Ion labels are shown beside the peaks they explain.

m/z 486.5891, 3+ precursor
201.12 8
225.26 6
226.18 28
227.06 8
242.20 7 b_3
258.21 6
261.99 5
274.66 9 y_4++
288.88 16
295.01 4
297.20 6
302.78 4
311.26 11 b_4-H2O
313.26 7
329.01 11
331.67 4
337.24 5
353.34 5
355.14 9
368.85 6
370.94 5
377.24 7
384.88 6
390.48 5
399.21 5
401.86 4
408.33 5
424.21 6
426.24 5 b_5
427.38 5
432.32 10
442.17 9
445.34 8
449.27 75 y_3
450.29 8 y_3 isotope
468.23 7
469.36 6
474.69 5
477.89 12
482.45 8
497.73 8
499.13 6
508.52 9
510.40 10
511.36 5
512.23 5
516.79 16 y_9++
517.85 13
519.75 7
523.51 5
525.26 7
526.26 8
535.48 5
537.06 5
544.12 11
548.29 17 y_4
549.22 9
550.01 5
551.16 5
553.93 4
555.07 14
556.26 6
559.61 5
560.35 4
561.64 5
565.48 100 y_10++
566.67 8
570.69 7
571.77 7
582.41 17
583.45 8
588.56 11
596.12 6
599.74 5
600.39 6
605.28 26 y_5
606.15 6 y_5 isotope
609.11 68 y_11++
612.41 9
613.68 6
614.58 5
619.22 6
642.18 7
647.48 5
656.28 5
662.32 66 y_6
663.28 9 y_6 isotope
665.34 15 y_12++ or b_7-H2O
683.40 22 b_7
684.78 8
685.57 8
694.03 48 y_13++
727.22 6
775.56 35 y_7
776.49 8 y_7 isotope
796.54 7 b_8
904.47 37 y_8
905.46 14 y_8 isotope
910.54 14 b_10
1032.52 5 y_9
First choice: AGLSPKELGGVC(+57.02)NR, very high, 99%
Mods: carbamidomethylation on C12; Molecular formula: C60H104N20O20S; Theoretical neutral mass: 1456.7456 Da; Error: -0.1 ppm; Matched intensity: 53%; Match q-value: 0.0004; From protein: Calcium-transporting ATPase (sca-1, G5EEK8); Organism: Caenorhabditis elegans; Precursor neutral mass: 1456.745 Da

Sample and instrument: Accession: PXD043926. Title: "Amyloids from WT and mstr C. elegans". The analysed material came from Caenorhabditis elegans. Recorded for this sample: strain: N2; genotype: wild type; material: whole worms; time: young adult; extract: amyloid enrichment (water-recovered, NaCl-precipitated insoluble fraction). Proteins were proteolysed with trypsin. How were the spectra acquired? On Orbitrap Fusion Lumos, using HCD. MS2 resolution: low (0.5 m/z tolerance).